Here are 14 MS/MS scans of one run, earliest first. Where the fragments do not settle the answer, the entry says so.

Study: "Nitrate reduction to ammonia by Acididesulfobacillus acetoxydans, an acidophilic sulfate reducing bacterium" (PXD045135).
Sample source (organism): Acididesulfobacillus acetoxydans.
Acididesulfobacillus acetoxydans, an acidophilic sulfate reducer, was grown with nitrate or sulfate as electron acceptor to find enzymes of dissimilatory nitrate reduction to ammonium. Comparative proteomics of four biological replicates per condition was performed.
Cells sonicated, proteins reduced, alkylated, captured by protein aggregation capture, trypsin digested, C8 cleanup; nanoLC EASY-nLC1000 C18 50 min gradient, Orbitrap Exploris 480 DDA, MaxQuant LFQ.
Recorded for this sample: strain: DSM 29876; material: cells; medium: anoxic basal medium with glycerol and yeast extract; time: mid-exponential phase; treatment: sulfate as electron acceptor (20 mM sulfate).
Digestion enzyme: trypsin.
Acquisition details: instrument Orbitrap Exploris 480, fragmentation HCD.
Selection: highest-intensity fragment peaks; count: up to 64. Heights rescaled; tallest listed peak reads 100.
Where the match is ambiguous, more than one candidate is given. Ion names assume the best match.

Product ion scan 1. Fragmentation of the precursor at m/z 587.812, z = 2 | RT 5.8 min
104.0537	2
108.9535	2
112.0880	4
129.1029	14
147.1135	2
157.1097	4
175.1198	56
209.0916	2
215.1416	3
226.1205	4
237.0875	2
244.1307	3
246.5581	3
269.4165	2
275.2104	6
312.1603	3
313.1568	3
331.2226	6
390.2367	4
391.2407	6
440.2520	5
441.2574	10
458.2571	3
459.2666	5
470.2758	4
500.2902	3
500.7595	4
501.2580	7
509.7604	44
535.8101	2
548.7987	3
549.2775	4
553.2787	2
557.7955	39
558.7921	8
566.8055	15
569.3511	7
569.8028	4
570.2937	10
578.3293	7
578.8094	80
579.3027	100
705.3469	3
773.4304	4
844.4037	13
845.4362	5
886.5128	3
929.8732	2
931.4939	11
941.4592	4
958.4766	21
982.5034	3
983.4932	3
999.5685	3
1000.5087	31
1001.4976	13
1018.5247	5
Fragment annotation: 175.1198: y1; 331.2226: y2; 705.3469: y6; 1018.5247: y9; 509.7604: y9^2; 470.2758: b4; 844.4037: b8; 1000.5087: b9; 500.7595: b9^2; 157.1097: y1-18; 1001.4976: y9-17; 501.2580: y9-17^2; 982.5034: b9-18; 983.4932: b9-17; 578.8094: p-18^2; 579.3027: p-17^2; 104.0537: imm(M); 112.0880: imm(R-17)
Likeliest peptide: RAIEGMGERR
Certainty: 0.25
Alternative assignments: something unlisted, 0.75

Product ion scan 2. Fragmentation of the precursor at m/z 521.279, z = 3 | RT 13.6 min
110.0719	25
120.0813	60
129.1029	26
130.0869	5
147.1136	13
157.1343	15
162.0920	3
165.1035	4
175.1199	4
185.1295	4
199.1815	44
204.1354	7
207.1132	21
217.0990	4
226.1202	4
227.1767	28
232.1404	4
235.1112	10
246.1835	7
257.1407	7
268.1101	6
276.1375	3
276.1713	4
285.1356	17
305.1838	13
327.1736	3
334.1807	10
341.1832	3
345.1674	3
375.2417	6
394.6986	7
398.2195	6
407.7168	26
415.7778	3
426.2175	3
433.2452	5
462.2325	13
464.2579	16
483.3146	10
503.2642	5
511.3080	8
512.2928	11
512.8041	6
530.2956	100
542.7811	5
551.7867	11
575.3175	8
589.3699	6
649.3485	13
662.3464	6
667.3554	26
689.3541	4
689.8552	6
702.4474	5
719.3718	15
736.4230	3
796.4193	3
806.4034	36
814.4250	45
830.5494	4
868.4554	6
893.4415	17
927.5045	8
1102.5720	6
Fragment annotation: 147.1136: y1; 868.4554: y7; 503.2642: y8^2; 1102.5720: y9; 551.7867: y9^2; 689.3541: y11^2; 185.1295: b2; 129.1029: y1-18; 130.0869: y1-17; 426.2175: y7-17^2; 542.7811: y9-18^2; 157.1343: a2; 110.0719: imm(H); 120.0813: imm(F); 689.8552: y11^2 M+1
Likeliest peptide: AIFQPHTFSRTEK
Certainty: 0.80
Alternative assignments: something unlisted, 0.20
Likely also present: LLFHPQTGK/2 at m/z 520.80, with 204.1354: y2; 227.1767: b2; 305.1838: y3; 433.2452: y4; 511.3080: b4; 530.2956: y5; 667.3554: y6; 736.4230: b6; 814.4250: y7; 927.5045: y8

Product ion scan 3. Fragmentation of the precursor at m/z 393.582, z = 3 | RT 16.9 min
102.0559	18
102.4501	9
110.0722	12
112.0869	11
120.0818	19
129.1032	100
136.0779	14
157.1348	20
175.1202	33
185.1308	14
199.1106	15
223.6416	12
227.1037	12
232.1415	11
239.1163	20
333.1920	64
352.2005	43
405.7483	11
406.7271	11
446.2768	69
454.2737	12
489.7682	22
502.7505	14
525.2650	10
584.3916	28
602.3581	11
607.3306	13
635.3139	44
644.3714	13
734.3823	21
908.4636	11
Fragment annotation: no ion series assigned
Likeliest peptide: unidentified

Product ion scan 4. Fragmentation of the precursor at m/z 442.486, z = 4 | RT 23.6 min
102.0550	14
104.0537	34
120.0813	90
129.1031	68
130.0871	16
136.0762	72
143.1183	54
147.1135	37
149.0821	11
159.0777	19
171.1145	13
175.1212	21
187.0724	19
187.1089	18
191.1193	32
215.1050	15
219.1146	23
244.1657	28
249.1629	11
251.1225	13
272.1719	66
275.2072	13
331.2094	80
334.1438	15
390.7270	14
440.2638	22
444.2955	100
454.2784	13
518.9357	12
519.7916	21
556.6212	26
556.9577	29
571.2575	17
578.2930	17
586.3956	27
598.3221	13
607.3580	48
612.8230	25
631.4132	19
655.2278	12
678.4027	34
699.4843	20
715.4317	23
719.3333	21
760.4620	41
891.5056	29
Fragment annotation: no ion series assigned
Likeliest peptide: no confident match

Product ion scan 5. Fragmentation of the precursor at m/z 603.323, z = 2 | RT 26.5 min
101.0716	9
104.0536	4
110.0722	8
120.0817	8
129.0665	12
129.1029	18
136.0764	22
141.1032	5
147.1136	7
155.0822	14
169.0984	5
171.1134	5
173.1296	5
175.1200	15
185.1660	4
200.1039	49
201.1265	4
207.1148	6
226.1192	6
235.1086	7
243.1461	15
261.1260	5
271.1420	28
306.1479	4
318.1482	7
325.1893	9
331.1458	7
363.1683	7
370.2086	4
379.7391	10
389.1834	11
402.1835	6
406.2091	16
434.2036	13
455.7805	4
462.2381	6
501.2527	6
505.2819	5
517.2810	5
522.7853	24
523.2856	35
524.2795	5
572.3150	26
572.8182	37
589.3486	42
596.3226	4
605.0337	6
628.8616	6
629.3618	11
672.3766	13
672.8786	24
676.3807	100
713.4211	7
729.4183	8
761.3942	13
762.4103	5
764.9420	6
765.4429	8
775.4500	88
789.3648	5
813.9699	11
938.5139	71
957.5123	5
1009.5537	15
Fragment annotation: no ion series assigned
Likeliest peptide: no reliable match

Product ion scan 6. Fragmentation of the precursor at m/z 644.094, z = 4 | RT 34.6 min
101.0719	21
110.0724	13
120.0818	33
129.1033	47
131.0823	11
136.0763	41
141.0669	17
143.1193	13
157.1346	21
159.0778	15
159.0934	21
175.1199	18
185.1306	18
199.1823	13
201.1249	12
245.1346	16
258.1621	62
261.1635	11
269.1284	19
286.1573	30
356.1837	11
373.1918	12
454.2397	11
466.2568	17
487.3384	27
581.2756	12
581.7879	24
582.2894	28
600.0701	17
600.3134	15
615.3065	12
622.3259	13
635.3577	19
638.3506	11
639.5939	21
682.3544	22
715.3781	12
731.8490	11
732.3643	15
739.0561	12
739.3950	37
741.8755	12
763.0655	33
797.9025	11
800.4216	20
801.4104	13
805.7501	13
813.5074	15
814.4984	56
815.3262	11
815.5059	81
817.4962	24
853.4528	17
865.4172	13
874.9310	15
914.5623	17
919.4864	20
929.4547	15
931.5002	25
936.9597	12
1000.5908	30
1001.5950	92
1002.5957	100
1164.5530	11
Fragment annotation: no ion series assigned
Likeliest peptide: unassigned

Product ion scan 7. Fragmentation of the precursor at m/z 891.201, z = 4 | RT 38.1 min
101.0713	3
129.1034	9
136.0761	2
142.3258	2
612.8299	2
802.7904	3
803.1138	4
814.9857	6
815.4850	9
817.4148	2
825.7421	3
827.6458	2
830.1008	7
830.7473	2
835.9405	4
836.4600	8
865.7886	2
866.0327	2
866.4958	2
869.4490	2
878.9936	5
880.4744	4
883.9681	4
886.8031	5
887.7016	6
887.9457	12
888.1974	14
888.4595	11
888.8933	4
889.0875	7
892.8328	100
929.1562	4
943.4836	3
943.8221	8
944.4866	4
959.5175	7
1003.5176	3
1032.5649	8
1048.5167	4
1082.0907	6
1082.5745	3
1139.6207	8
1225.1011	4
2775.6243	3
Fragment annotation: no ion series assigned
Likeliest peptide: unidentified

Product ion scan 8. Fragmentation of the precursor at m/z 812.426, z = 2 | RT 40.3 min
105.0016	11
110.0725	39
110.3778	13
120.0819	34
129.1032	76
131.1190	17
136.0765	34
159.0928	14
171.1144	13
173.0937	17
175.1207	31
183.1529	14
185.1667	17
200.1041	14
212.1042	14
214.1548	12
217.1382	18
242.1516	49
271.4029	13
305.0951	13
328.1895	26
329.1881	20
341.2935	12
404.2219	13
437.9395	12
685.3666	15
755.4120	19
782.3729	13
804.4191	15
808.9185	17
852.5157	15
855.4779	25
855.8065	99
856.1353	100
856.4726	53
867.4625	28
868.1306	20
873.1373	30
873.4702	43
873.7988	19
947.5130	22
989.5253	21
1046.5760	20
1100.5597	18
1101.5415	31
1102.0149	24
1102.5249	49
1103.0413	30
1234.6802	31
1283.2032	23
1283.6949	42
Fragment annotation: no ion series assigned
Likeliest peptide: unidentified

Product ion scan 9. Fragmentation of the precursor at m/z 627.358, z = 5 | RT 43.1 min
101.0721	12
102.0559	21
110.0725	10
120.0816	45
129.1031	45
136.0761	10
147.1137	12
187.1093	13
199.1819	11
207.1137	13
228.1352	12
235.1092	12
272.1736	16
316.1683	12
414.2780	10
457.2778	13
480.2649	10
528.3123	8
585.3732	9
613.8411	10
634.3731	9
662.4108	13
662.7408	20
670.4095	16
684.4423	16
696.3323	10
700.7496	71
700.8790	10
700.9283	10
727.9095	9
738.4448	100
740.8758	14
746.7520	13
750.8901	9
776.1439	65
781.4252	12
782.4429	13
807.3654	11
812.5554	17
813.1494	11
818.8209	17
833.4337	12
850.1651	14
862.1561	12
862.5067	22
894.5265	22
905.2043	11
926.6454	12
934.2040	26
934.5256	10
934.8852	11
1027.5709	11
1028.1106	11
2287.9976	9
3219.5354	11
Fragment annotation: 147.1137: y1; 457.2778: y5; 585.3732: y6; 684.4423: y7; 812.5554: y8; 670.4095: y13^2; 662.4108: y18^3; 700.7496: y19^3; 738.4448: y20^3; 776.1439: y21^3; 818.8209: y22^3; 187.1093: b2; 807.3654: b7; 129.1031: y1-18; 316.1683: b3-18; 207.1137: int SF-28; 235.1092: int SF; 101.0721: imm(Q); 102.0559: imm(E); 120.0816: imm(F); 136.0761: imm(Y); 662.7408: y18^3 M+1
Likeliest peptide: VSFSEEQLLDNYRVLAETLIKVKPAAAK
Certainty: 0.90

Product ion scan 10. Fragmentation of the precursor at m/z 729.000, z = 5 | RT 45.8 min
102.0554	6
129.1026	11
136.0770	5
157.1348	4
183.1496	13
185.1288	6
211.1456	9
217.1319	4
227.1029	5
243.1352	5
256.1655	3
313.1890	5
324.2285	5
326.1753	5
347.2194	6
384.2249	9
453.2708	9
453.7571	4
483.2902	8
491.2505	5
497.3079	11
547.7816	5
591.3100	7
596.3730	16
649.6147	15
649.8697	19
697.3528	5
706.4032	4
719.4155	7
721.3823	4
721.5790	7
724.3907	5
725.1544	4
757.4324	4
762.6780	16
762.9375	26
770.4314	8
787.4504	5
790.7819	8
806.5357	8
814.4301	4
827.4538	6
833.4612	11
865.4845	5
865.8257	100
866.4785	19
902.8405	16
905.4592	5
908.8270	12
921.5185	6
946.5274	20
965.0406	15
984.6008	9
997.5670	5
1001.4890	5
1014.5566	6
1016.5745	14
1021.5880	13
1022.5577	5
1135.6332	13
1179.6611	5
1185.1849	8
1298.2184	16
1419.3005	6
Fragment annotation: no ion series assigned
Likeliest peptide: not identified

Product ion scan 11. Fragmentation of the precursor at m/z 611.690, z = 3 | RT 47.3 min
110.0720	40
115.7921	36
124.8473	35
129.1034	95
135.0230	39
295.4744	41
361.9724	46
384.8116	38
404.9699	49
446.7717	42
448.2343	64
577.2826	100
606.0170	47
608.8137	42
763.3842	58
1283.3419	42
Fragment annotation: no ion series assigned
Likeliest peptide: none found

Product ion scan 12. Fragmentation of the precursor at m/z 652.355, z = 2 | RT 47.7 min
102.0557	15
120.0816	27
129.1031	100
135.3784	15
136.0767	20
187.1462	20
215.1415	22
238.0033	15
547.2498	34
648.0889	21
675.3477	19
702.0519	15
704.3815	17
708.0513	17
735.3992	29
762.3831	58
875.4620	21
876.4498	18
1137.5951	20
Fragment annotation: no ion series assigned
Likeliest peptide: none found

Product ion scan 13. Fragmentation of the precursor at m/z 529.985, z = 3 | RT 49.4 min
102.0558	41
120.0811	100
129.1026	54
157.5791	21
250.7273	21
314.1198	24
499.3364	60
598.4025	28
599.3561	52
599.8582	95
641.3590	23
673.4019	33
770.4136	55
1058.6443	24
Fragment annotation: 499.3364: b4; 598.4025: b5; 129.1026: y1-18; 120.0811: imm(F)
Likeliest peptide: TLKRVVQDFPGLSK
Certainty: 0.50
Alternative assignments: something unlisted, 0.50

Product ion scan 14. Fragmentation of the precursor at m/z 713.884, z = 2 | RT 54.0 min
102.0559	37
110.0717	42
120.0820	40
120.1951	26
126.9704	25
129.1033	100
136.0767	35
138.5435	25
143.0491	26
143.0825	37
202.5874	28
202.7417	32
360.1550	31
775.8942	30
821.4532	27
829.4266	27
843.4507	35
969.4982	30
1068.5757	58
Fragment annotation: no ion series assigned
Likeliest peptide: no reliable match